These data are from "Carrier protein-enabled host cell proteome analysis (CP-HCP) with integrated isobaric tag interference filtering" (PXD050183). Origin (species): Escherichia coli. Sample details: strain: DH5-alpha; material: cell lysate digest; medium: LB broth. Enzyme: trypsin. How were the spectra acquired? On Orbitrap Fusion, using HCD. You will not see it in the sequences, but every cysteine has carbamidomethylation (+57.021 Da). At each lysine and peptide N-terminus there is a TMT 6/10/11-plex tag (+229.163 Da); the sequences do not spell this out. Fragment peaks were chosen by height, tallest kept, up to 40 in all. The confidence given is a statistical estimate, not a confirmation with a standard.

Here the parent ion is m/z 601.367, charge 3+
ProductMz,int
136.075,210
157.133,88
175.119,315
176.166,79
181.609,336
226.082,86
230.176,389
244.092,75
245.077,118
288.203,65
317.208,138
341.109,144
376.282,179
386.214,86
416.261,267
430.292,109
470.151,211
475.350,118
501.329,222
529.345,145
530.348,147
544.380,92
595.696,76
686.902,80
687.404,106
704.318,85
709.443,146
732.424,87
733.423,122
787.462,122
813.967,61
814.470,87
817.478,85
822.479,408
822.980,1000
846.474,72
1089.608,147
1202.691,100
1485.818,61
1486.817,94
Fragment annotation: 175.119 (y(1)), 386.214 (y(3)), 1089.608 (y(8)), 1202.691 (y(9)), 686.902 (y(11)^2+), 317.208 (b(1)), 430.292 (b(2)), 501.329 (b(3)), 814.470 (b(12)^2+), 595.696 (prec-NH3^3+), 687.404 (y(11)^2+ 13C)
Candidate: SIAVIGASMKPNR [0.99]
PTMs: only the fixed ones | Monoisotopic mass: 1801.0650 Da | Bonds covered: 7 of 12 | Measured neutral mass: 1801.079 Da